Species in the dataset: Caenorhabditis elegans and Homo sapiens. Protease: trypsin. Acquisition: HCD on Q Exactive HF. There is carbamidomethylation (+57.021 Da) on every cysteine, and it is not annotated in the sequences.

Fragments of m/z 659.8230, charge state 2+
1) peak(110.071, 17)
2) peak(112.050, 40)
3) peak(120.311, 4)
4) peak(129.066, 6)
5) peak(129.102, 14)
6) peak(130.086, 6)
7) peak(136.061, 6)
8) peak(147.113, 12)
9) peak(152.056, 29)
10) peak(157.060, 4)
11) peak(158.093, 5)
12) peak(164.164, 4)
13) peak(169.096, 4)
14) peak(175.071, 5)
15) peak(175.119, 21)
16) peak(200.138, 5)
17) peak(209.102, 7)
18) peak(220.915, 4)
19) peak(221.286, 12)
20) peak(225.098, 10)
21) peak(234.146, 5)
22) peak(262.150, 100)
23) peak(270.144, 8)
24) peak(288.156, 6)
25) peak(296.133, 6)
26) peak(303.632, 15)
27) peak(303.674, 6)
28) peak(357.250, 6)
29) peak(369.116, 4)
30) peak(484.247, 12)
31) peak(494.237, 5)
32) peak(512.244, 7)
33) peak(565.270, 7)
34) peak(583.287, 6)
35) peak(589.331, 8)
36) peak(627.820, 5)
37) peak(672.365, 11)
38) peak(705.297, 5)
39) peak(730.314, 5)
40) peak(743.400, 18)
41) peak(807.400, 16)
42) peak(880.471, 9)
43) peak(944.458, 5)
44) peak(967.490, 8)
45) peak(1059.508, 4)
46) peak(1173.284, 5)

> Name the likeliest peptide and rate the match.
SSLSHAM(ox)VIDSR - 99%

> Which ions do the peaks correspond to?
110.07 = H immonium, 157.06 = b2-H2O, 158.09 = y1-NH3, 175.07 = b2, 175.12 = y1, 209.10 = HA internal, 225.10 = SH internal, 262.15 = y2, 270.14 = b3-H2O, 288.16 = b3, 296.13 = SHA internal, 484.25 = a5, 494.24 = b5-H2O, 512.24 = b5, 565.27 = b6-H2O, 583.29 = b6, 589.33 = y5, 627.82 = precursor-CH4SO++, 672.37 = y6-CH4SO, 730.31 = b7, 743.40 = y7-CH4SO, 807.40 = y7, 944.46 = y8, 967.49 = y9-CH4SO

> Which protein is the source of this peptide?
Sorting and assembly machinery component 50 homolog (SAMM50, Q9Y512, Homo sapiens), residues 256 to 267.

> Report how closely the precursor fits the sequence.
Calculation gives m/z 659.8246, hence an error of -2.5 ppm.